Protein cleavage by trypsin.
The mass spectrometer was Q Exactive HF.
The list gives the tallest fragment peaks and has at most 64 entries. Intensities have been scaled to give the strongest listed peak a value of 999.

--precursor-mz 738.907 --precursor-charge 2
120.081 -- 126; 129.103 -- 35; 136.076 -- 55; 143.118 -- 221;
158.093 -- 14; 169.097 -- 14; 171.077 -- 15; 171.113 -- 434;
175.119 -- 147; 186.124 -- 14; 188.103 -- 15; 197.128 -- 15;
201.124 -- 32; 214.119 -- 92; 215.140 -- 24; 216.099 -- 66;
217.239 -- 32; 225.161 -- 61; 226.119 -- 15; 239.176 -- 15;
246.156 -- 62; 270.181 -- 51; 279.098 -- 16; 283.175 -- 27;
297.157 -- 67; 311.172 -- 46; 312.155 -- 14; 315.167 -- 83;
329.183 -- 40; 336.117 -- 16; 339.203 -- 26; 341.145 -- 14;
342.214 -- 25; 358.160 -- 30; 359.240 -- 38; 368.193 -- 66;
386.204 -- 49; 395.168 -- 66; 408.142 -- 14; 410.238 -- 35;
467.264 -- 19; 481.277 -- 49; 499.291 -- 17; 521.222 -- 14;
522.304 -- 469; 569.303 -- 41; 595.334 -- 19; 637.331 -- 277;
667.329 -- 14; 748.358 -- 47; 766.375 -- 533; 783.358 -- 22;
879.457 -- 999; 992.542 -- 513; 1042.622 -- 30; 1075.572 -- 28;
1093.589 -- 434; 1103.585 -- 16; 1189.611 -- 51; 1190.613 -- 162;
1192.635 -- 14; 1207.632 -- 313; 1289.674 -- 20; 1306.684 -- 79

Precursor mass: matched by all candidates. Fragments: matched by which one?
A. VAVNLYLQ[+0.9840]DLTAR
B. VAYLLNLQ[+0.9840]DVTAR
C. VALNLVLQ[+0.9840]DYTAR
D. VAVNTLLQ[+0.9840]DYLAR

The answer is VAVNTLLQ[+0.9840]DYLAR, option D. Ion types: b and y; matched: 7 for A, 4 for B, 4 for C and 12 for D.

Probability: 99%
Matched peaks: 175.119 [y1 +R] | 246.156 [y2 +A] | 359.240 [y3 +L] | 522.304 [y4 +Y] | 637.331 [y5 +D] | 766.375 [y6 +Q[+0.9840]] | 879.457 [y7 +L] | 992.542 [y8 +L] | 1093.589 [y9 +T] | 1207.632 [y10 +N] | 171.113 [b2 +VA] | 270.181 [b3 +V] | 158.093 [y1-NH3] | 342.214 [y3-NH3] | 748.358 [y6-H2O] | 1075.572 [y9-H2O] | 1189.611 [y10-H2O] | 1190.613 [y10-NH3] | 1289.674 [y11-NH3] | 467.264 [b5-H2O] | 143.118 [a2] | 186.124 [int VN-CO] | 188.103 [int NT-CO] | 197.128 [int TL-H2O] | 214.119 [int VN] | 215.140 [int TL] | 216.099 [int NT] | 279.098 [int DY] | 297.157 [int VNT-H2O] | 311.172 [int NTL-H2O] | 315.167 [int VNT] | 329.183 [int NTL] | 358.160 [int LQ[+0.9840]D] | 386.204 [int AVNT] | 408.142 [int Q[+0.9840]DY] | 521.222 [int LQ[+0.9840]DY] | 136.076 [imm(Y)]